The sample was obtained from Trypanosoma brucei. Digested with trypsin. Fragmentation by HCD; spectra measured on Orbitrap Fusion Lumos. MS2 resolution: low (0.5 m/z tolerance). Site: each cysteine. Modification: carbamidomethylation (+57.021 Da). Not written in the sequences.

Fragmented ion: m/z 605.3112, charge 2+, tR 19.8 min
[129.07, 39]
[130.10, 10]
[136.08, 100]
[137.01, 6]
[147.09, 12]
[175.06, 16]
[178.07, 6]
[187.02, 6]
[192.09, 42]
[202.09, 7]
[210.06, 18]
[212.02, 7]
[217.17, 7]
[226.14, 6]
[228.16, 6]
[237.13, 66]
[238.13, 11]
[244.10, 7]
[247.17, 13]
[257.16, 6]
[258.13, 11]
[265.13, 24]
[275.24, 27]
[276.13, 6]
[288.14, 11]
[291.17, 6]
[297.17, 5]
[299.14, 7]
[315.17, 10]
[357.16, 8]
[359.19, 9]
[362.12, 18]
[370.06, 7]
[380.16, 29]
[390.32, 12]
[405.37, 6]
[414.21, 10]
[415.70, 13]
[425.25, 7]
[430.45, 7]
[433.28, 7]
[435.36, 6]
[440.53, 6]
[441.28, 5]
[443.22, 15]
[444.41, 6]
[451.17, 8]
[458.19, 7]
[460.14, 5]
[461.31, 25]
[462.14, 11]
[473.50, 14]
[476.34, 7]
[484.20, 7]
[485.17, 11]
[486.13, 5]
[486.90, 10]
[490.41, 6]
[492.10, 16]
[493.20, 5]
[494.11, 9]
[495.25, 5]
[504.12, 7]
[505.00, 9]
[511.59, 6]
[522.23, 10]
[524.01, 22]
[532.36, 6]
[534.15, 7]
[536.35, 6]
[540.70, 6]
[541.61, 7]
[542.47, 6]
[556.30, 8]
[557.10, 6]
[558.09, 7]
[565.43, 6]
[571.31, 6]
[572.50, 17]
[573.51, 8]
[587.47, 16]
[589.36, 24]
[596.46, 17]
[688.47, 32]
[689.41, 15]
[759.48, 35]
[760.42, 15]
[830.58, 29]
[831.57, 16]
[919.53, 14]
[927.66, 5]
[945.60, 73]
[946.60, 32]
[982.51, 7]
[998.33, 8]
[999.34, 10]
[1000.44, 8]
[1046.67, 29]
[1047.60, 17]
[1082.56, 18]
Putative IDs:
  YTDAAVQADKK, 99%
Calculated monoisotopic mass: 1208.6037 Da | Explained intensity: 48% | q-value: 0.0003 | Protein match: Glucose-regulated protein 78, putative (Tb11.02.5450, Q384Q5) | Observed mass: 1208.608 Da
Fragment matches:
945.60	y9
237.13	a2
129.07	y1-H2O
759.48	y7
946.60	y9 iso1
688.47	y6
830.58	y8
1046.67	y10
380.16	b3
275.24	y2
461.31	y4
589.36	y5
265.13	b2
524.01	y10^2
362.12	b3-H2O
1047.60	y10 iso1
596.46	prec-H2O^2
831.57	y8 iso1
760.42	y7 iso1
689.41	y6 iso1
473.50	y9^2
247.17	b2-H2O
147.09	y1
390.32	y3
522.23	b5
451.17	b4
433.28	b4-H2O
257.16	y2-H2O
571.31	y5-H2O